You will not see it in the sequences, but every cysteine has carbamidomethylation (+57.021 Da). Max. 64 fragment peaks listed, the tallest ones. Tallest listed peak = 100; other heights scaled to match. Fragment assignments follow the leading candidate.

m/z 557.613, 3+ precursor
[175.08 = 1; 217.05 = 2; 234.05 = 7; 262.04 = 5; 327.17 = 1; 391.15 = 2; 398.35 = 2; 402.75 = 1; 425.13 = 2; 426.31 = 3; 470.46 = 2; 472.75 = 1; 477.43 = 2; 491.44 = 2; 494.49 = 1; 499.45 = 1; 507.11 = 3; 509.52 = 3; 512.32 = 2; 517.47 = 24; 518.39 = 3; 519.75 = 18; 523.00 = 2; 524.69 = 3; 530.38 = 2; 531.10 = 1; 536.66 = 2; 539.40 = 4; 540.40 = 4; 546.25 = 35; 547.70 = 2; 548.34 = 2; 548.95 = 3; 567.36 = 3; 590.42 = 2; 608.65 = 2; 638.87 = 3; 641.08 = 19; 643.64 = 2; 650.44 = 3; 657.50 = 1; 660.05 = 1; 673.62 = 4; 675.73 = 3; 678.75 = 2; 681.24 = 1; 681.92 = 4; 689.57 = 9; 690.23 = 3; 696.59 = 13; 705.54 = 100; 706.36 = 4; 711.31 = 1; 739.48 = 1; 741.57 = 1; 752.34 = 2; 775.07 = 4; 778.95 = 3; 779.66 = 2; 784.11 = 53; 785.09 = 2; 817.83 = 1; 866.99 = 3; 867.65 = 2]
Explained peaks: {"y10 2+": 567.36, "y11 2+ +M[Oxidation]": 641.08, "y12 2+ +E": 705.54, "y13 2+ +F": 778.95, "y13 3+": 519.75, "b2 +NF": 262.04, "y12-H2O 2+": 696.59, "a2": 234.05}
ID: NFEM[Oxidation]DTLTLLSSKR - confident
Modified residues: oxidation on M4; Elemental formula: C71H119N19O25S; Monoisotopic mass: 1669.8345 Da; Matched intensity: 42%; Backbone bonds with an ion: 4 of 13; Source protein: Aspartate-semialdehyde dehydrogenase (asd, Q04797); Taxon: Bacillus subtilis; Residues whose order the peaks leave open: D5-R14

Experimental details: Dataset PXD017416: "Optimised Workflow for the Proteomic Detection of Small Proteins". organism=Bacillus subtilis subsp. subtilis str. 168. Experimental condition: strain: 168 trp+; material: cells (intracellular proteins); extract: Arg-C digest; method: LTQ Orbitrap Elite, CID. The data were collected using CID fragmentation. The fragment scans are low resolution (about ±0.5 m/z).